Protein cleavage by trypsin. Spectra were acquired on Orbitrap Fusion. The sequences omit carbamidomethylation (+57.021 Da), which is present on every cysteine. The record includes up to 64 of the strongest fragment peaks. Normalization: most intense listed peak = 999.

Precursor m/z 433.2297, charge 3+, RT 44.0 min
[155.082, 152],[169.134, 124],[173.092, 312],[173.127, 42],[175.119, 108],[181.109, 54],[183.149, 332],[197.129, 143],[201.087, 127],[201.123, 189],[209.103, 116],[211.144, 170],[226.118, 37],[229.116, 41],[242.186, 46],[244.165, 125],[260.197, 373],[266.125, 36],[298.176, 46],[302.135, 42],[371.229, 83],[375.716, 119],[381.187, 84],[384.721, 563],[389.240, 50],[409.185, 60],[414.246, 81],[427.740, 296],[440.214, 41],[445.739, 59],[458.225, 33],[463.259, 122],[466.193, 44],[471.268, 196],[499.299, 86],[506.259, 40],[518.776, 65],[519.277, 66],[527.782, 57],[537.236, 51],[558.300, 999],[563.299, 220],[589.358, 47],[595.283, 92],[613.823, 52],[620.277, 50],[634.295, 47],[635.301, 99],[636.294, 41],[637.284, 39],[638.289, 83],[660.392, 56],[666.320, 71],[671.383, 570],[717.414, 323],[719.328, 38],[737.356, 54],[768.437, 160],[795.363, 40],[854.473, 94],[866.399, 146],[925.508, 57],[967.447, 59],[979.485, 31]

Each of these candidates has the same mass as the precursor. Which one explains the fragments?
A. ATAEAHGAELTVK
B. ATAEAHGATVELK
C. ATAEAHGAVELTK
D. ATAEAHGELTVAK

It is B, ATAEAHGATVELK. The matched b and y ions number 12 for A, 14 for B, 12 for C and 11 for D.

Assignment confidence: 99%
Fragment annotation: y2 at 260.20; y3 at 389.24; y5 at 589.36; y6 at 660.39; y7 at 717.41; y8 at 854.47; y8++ at 427.74; y9 at 925.51; y9++ at 463.26; y10++ at 527.78; y11++ at 563.30; y12++ at 613.82; b2 at 173.09; b7 at 638.29; y2-H2O at 242.19; y3-H2O at 371.23; y10-H2O++ at 518.78; b2-H2O at 155.08; b3-H2O at 226.12; b7-H2O at 620.28; AHG internal at 266.13; TAE internal at 302.14; AEAH internal at 409.19; y10-H2O++ M+1 at 519.28